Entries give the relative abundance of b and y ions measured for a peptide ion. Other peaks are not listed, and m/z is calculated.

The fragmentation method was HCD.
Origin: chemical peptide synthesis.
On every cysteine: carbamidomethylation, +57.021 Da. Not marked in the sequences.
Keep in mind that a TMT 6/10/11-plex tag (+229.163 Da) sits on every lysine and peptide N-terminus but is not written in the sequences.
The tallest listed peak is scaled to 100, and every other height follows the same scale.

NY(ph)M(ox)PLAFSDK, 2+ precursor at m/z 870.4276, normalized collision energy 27
(344.213;14) "b_1"
(376.276;100) "y_1"
(491.303;8) "y_2"
(578.335;19) "y_3"
(587.243;14) "b_2"
(725.403;20) "y_4"
(734.278;19) "b_3"
(796.440;17) "y_5"
(944.415;8) "b_5"
(1006.577;17) "y_7"
(1015.452;7) "b_6"
(1162.521;3) "b_7"
(1364.579;12) "b_9"
(1396.642;2) "y_9"

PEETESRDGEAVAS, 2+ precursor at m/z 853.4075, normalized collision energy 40
(177.087;24) "y_2"
(456.266;67) "b_2"
(529.769;24) "b_7^2+"
(585.308;68) "b_3"
(587.283;67) "b_8^2+"
(615.794;10) "b_9^2+"
(680.315;100) "b_10^2+"
(686.356;36) "b_4"
(715.833;57) "b_11^2+"
(765.368;62) "b_12^2+"
(800.886;24) "b_13^2+"
(804.385;15) "y_8"
(815.398;91) "b_5"
(891.417;63) "y_9"
(902.430;32) "b_6"
(1020.459;11) "y_10"
(1121.507;26) "y_11"
(1250.550;18) "y_12"

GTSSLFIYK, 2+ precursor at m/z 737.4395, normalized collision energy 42
(287.192;29) "b_1"
(376.276;72) "y_1"
(388.239;31) "b_2"
(475.271;33) "b_3"
(539.339;76) "y_2"
(562.303;95) "b_4"
(652.423;34) "y_3"
(675.387;95) "b_5"
(799.492;24) "y_4"
(822.456;100) "b_6"
(912.576;6) "y_5"
(935.540;29) "b_7"
(999.608;4) "y_6"
(1086.640;5) "y_7"
(1098.603;8) "b_8"
(1187.687;2) "y_8"

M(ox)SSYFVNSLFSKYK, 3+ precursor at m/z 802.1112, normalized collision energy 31
(376.276;75) "y_1"
(377.206;38) "b_1"
(448.802;38) "y_3^2+"
(492.318;50) "y_4^2+"
(539.339;88) "y_2"
(551.270;12) "b_3"
(565.852;50) "y_5^2+"
(622.394;25) "y_6^2+"
(665.910;25) "y_7^2+"
(714.333;38) "b_4"
(722.932;38) "y_8^2+"
(772.466;38) "y_9^2+"
(846.000;50) "y_10^2+"
(861.401;38) "b_5"
(896.597;25) "y_3"
(927.532;38) "y_11^2+"
(933.497;50) "b_12^2+"
(960.470;38) "b_6"
(971.048;88) "y_12^2+"
(1014.564;88) "y_13^2+"
(1130.697;100) "y_5"
(1243.781;12) "y_6"
(1330.813;12) "y_7"
(1444.856;25) "y_8"

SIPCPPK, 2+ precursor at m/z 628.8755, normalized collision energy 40
(317.202;100) "b_1"
(365.710;1) "y_4^2+"
(376.276;51) "y_1"
(430.286;50) "b_2"
(473.328;29) "y_2"
(527.339;2) "b_3"
(570.381;89) "y_3"
(687.370;11) "b_4"
(730.412;9) "y_4"
(827.465;27) "y_5"
(940.549;2) "y_6"

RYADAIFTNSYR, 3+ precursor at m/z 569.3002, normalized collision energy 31
(175.119;18) "y_1"
(193.639;6) "b_1^2+"
(275.171;2) "b_2^2+"
(310.690;4) "b_3^2+"
(338.182;3) "y_2"
(368.203;100) "b_4^2+"
(386.271;2) "b_1"
(403.722;22) "b_5^2+"
(425.214;5) "y_3"
(460.264;14) "b_6^2+"
(533.798;10) "b_7^2+"
(539.257;12) "y_4"

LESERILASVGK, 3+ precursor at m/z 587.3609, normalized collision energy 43
(343.254;37) "b_1"
(376.276;38) "y_1"
(422.740;37) "b_5^2+"
(433.297;100) "y_2"
(472.297;62) "b_2"
(479.282;10) "b_6^2+"
(532.366;32) "y_3"
(535.824;6) "b_7^2+"
(536.856;10) "y_8^2+"
(559.329;40) "b_3"
(571.343;7) "b_8^2+"
(601.377;9) "y_9^2+"
(614.859;9) "b_9^2+"
(619.398;51) "y_4"
(644.893;9) "y_10^2+"
(664.393;2) "b_10^2+"
(688.371;47) "b_4"
(690.435;52) "y_5"
(692.904;2) "b_11^2+"
(709.414;6) "y_11^2+"
(803.519;42) "y_6"
(844.473;6) "b_5"
(916.603;15) "y_7"
(957.557;4) "b_6"
(1070.641;4) "b_7"
(1141.678;5) "b_8"

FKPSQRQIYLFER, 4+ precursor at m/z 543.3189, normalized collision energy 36
(175.119;100) "y_1"
(226.119;3) "y_3^2+"
(282.661;1) "y_4^2+"
(304.162;4) "y_2"
(367.752;34) "b_2^2+"
(377.239;9) "b_1"
(401.585;29) "b_6^3+"
(444.271;12) "b_7^3+"
(451.230;20) "y_3"
(459.794;16) "b_4^2+"
(481.966;9) "b_8^3+"
(523.824;23) "b_5^2+"
(562.814;2) "y_8^2+"
(564.314;29) "y_4"
(574.015;41) "b_10^3+"
(598.679;11) "y_12^3+"
(601.874;10) "b_6^2+"
(623.038;25) "b_11^3+"
(666.052;52) "b_12^3+"
(718.886;26) "y_11^2+"
(722.445;7) "b_8^2+"
(727.377;47) "y_5"
(803.977;19) "b_9^2+"
(840.461;18) "y_6"
(860.519;21) "b_10^2+"
(934.053;7) "b_11^2+"
(968.520;20) "y_7"

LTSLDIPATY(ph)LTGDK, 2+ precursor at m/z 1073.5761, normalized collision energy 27
(343.254;19) "b_1"
(376.276;50) "y_1"
(444.302;8) "b_2"
(491.303;4) "y_2"
(531.334;8) "b_3"
(548.324;11) "y_3"
(644.418;19) "b_4"
(649.372;9) "y_4"
(759.445;82) "b_5"
(762.456;5) "y_5"
(872.529;100) "b_6"
(969.582;3) "b_7"
(1106.533;5) "y_7"
(1274.623;86) "y_9"
(1387.707;36) "y_10"
(1502.734;11) "y_11"
(1770.876;13) "b_14"
(1803.898;5) "y_14"